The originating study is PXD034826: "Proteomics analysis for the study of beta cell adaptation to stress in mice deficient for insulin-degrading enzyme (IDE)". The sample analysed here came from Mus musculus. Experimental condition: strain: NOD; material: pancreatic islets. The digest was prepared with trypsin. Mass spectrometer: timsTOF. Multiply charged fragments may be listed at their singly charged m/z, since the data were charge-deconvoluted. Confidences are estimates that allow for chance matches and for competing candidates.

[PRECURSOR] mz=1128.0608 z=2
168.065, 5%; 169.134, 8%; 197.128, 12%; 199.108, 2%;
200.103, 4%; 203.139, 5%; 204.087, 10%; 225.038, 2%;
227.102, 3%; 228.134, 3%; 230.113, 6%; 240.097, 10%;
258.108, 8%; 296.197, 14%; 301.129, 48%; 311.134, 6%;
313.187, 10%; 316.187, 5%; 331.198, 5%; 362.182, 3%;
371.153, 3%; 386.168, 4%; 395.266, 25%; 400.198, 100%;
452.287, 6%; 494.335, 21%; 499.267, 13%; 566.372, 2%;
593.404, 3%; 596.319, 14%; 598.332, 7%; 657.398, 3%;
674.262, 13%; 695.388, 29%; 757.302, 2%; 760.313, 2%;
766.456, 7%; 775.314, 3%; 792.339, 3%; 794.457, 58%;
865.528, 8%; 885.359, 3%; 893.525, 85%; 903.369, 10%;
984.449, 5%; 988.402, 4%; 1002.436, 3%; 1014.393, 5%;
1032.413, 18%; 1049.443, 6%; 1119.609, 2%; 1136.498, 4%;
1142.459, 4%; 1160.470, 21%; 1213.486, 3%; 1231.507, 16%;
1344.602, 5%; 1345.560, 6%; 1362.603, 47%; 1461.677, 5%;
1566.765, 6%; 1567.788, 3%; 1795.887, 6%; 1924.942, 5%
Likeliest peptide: YHVPVVVVPEGSTSDTQEQAI
Assignment confidence: secure
Modified residues: none
Chemical formula: C99H155N25O35
Calculated mass: 2254.1117 Da
Error: -2.1 ppm
Matched intensity: 73%
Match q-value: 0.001
Measured neutral mass: 2254.107 Da
Order taken from the database: Y1-H2, P4-V5, P9-E10, G11-Q17, A20-I21
Fragment annotation:
m/z 169.13: internal VP-CO
m/z 197.13: internal VP
m/z 199.11: internal PE-CO
m/z 200.10: internal QA
m/z 203.14: y2
m/z 227.10: internal PE
m/z 230.11: internal TQ
m/z 240.10: internal QE-H2O
m/z 258.11: internal QE
m/z 296.20: internal VPV
m/z 301.13: b2
m/z 313.19: y3-H2O
m/z 331.20: y3
m/z 371.15: internal PEGS
m/z 386.17: internal QEQ
m/z 395.27: internal VPVV
m/z 400.20: b3
m/z 494.34: internal PVVVV
m/z 596.32: b5
m/z 695.39: b6
m/z 766.46: a7
m/z 794.46: b7
m/z 865.53: a8
m/z 893.53: b8
m/z 1136.50: y11
m/z 1344.60: y13-H2O
m/z 1362.60: y13
m/z 1461.68: y14
m/z 1795.89: b17
m/z 1924.94: b18